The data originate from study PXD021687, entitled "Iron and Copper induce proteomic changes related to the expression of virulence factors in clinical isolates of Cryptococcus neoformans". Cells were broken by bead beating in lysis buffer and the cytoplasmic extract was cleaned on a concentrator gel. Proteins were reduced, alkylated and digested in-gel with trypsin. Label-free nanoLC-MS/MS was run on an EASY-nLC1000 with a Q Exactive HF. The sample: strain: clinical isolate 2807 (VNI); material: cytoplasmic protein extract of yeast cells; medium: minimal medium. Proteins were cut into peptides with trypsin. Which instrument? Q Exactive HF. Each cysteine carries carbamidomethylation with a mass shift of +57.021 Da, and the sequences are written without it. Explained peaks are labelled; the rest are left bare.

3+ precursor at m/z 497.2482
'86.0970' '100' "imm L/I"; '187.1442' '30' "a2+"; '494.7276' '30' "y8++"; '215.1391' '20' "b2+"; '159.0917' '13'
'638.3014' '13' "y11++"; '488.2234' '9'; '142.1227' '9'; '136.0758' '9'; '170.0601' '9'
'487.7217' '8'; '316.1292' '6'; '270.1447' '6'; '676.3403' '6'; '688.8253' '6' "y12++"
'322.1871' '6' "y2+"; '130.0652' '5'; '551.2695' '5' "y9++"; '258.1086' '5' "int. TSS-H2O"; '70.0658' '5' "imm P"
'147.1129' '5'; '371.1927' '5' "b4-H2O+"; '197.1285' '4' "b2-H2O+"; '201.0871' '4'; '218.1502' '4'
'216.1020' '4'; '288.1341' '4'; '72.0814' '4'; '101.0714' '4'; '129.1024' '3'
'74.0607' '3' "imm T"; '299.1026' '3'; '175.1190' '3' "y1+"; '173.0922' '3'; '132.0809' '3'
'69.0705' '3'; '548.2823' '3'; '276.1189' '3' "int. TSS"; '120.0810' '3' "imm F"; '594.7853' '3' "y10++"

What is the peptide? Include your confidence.
1) ITSSLPSEHSEFR, 0.99

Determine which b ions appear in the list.
b2.

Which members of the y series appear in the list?
y1, y2, y8, y9, y10, y11 and y12.